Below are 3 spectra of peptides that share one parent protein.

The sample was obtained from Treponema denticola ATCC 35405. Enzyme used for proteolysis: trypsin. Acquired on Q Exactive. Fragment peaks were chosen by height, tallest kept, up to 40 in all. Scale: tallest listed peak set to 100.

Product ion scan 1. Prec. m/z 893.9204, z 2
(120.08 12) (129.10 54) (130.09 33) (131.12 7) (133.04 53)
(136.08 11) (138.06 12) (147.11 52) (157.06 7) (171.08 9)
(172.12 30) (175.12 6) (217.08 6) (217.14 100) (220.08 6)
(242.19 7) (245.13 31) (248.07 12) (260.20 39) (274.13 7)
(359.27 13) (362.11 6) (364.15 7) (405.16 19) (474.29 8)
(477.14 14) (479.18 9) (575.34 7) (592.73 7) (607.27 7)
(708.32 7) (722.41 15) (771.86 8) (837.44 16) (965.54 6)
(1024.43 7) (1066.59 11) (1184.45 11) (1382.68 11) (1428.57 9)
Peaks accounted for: 147.11 [y1 +K]; 260.20 [y2 +L]; 359.27 [y3 +V]; 474.29 [y4 +D]; 575.34 [y5 +T]; 722.41 [y6 +F]; 837.44 [y7 +D]; 965.54 [y8 +K]; 1382.68 [y12]; 771.86 [y13++ +C(cam)]; 245.13 [b2 +ML]; 405.16 [b3 +C(cam)]; 1428.57 [b12]; 129.10 [y1-H2O]; 130.09 [y1-NH3]; 242.19 [y2-H2O]; 217.14 [a2]; 217.08 [int. DT]; 220.08 [int. C(cam)S-CO]; 248.07 [int. C(cam)S]; 362.11 [int. C(cam)SN]; 364.15 [int. DFT]; 477.14 [int. C(cam)SND]; 479.18 [int. DFTD]; 120.08 [imm F]; 133.04 [imm C(cam)]
First choice: MLC(cam)SNDTKDFTDVLK
Est. probability: 99%

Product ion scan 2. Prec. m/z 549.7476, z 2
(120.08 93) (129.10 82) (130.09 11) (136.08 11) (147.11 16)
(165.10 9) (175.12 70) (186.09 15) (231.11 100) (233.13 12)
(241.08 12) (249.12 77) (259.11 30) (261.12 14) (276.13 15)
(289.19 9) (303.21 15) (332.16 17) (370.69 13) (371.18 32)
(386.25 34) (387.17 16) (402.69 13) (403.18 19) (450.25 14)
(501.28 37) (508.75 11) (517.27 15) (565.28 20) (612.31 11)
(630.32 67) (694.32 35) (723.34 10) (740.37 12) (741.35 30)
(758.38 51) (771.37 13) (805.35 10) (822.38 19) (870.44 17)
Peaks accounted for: 175.12 [y1 +R]; 303.21 [y2 +K]; 450.25 [y3 +M(ox)]; 565.28 [y4 +D]; 694.32 [y5 +E]; 822.38 [y6 +Q]; 386.25 [y3-CH4SO]; 501.28 [y4-CH4SO]; 630.32 [y5-CH4SO]; 758.38 [y6-CH4SO]; 805.35 [y6-NH3]; 402.69 [y6-H2O++]; 403.18 [y6-NH3++]; 259.11 [b2-H2O]; 387.17 [b3-H2O]; 249.12 [a2]; 120.08 [imm F]
First choice: EFQEDM(ox)KR
Est. probability: 99%

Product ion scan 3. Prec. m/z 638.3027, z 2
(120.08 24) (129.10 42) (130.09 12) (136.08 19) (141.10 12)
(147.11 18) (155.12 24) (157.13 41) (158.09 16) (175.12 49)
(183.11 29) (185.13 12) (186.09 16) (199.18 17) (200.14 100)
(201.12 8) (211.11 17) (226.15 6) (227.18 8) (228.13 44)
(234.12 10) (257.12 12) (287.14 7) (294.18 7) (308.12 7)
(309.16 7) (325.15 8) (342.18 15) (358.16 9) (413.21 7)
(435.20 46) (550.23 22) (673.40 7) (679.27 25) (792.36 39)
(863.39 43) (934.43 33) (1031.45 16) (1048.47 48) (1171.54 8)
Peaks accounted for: 175.12 [y1 +R]; 435.20 [y3 +ME]; 550.23 [y4 +D]; 679.27 [y5 +E]; 792.36 [y6 +L]; 863.39 [y7 +A]; 934.43 [y8 +A]; 1048.47 [y9 +N]; 228.13 [b2 +NL]; 342.18 [b3 +N]; 413.21 [b4 +A]; 158.09 [y1-NH3]; 287.14 [y2-NH3]; 1031.45 [y9-NH3]; 211.11 [b2-NH3]; 325.15 [b3-NH3]; 200.14 [a2]; 157.13 [int. AL-CO]; 185.13 [int. AL]; 186.09 [int. NA]; 257.12 [int. NAA]; 358.16 [int. LED]
First choice: NLNAALEDMER
Est. probability: 99%

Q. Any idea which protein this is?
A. Dicarboxylate transporter, periplasmic dicarboxylate-binding protein, putative (TDE_1020, Q73NY1).

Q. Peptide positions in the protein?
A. MLCSNDTKDFTDVLK (172-186), NLNAALEDMER (272-282), EFQEDMKR (309-316).

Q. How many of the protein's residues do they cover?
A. Covered: 34 of 342 residues = 10%.